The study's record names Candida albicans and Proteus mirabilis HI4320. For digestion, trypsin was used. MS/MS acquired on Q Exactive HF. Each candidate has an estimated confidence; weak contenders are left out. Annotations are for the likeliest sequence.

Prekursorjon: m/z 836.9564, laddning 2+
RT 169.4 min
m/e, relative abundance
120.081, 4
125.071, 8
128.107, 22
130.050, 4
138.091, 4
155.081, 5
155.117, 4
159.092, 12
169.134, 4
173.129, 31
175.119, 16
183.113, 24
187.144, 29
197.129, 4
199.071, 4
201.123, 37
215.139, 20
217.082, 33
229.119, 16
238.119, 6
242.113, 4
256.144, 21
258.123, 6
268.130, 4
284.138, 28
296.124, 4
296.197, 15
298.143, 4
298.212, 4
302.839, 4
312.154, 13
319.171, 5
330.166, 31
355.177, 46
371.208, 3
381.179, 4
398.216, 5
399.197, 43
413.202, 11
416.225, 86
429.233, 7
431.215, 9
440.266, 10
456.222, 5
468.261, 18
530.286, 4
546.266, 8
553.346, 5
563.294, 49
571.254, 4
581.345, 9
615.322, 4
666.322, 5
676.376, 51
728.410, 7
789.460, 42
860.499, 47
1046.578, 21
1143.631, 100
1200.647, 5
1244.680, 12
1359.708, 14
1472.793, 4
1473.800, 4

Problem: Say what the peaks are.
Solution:
175.119 y1 +R
319.171 y3 +GS
416.225 y4 +P
563.294 y5 +F
676.376 y6 +L
789.460 y7 +I
860.499 y8 +A
1046.578 y9 +W
1143.631 y10 +P
1244.680 y11 +T
1359.708 y12 +D
1472.793 y13 +L
201.123 b2 +VT
429.233 b4 +LD
530.286 b5 +T
398.216 y4-H2O
399.197 y4-NH3
546.266 y5-NH3
183.113 b2-H2O
296.197 b3-H2O
173.129 a2
155.081 PG internal
187.144 TL-CO internal
197.129 TL-H2O internal
199.071 DT-H2O internal
215.139 TL internal
217.082 DT internal
229.119 LD internal
242.113 PGS internal
256.144 PW-CO internal
258.123 WA internal
284.138 PW internal
298.212 AIL internal
312.154 TLD-H2O internal
330.166 TLD internal
355.177 PWA internal
371.208 WAI internal
431.215 TLDT internal
456.222 TPWA internal
468.261 PWAI internal
581.345 PWAIL internal
728.410 PWAILF internal
120.081 Imm-F
159.092 Imm-W
1473.800 y13 isotope

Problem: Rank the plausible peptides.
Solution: VTLDTPWAILFPGSR [very high]

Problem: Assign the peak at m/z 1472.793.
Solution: m/z 1472.793 = y13; the last 13 residues (LDTPWAILFPGSR), charge 1+.

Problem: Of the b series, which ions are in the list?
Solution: b2, b4 and b5.

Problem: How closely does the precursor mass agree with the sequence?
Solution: Calculation gives m/z 836.9565, hence an error of -0.1 ppm.